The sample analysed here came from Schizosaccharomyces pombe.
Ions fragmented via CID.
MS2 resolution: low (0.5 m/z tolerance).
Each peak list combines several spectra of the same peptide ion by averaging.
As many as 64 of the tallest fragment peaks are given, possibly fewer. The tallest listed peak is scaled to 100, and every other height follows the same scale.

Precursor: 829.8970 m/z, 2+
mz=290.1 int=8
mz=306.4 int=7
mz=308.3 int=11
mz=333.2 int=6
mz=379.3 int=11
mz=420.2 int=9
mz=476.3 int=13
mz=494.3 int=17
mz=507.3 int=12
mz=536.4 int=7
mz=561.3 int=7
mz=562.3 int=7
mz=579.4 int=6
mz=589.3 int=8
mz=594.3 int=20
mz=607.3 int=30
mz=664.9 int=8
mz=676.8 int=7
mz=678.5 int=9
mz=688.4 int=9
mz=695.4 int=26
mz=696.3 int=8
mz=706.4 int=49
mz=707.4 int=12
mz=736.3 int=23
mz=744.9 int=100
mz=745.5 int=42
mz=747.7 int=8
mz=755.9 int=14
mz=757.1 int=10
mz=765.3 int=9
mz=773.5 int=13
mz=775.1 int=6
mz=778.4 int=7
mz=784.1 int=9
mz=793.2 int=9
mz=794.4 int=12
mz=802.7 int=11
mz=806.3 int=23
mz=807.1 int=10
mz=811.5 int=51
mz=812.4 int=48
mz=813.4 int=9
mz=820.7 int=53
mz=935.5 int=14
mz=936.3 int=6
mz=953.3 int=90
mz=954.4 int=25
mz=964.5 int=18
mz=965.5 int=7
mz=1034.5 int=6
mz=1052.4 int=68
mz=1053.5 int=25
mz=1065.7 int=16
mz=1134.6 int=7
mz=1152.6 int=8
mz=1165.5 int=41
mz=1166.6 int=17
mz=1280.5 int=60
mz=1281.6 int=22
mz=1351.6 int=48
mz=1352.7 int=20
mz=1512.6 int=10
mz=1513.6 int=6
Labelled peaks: y3 at 333.2 | y4 at 420.2 | y5 at 507.3 | y6 at 594.3 | y7 at 695.4 | y9 at 953.3 | y10 at 1052.4 | y11 at 1165.5 | y12 at 1280.5 | y13 at 1351.6 | y13²⁺ at 676.8 | y14²⁺ at 744.9 | y15²⁺ at 773.5 | b3 at 308.3 | b4 at 379.3 | b5 at 494.3 | b6 at 607.3 | b7 at 706.4 | b9 at 964.5 | b10 at 1065.7 | b11 at 1152.6 | b15 at 1512.6 | y8-H2O at 806.3 | y10-H2O at 1034.5 | b3-H2O at 290.1 | b5-H2O at 476.3 | b6-H2O at 589.3 | b7-H2O at 688.4 | b11-H2O at 1134.6 | a6 at 579.4 | a7 at 678.5 | p-H2O²⁺ at 820.7 | y7+i at 696.3 | b7+i at 707.4 | y9+i at 954.4 | b9+i at 965.5 | y10+i at 1053.5 | y11+i at 1166.6 | y12+i at 1281.6 | y13+i at 1352.7 | b15+i at 1513.6
Putative peptide: LGHADLVEETSSSGEK (very strong, 99%)
Species: Schizosaccharomyces pombe